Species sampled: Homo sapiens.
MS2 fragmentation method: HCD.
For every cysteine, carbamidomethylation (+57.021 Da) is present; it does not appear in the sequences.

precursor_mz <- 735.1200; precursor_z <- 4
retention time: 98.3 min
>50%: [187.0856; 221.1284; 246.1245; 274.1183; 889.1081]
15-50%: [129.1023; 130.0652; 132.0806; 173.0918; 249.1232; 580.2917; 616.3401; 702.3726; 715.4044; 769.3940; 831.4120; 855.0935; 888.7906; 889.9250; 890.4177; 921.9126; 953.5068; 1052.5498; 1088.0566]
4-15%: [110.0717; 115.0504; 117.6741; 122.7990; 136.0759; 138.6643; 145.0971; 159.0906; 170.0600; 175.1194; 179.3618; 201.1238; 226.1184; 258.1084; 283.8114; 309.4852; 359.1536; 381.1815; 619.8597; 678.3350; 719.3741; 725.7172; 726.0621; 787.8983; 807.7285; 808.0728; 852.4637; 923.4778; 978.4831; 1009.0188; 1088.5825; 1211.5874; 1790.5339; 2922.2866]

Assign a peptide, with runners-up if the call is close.
SWTAADMAAQTTKHKWEAAHVAEQLR
Posterior probability: 0.90

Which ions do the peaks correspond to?
* 175.1194 = y1
* 616.3401 = y5
* 715.4044 = y6
* 852.4637 = y7
* 719.3741 = y12²⁺
* 787.8983 = y13²⁺
* 1052.5498 = y18²⁺
* 1088.0566 = y19²⁺
* 725.7172 = y19³⁺
* 769.3940 = y20³⁺
* 807.7285 = y21³⁺
* 831.4120 = y22³⁺
* 855.0935 = y23³⁺
* 888.7906 = y24³⁺
* 274.1183 = b2
* 246.1245 = a2
* 145.0971 = TA-CO internal
* 173.0918 = TA internal
* 258.1084 = EQ internal
* 359.1536 = TAAD internal
* 110.0717 = H immonium
* 159.0906 = W immonium

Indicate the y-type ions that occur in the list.
y1, y5, y6, y7, y12, y13, y18, y19, y20, y21, y22, y23 and y24.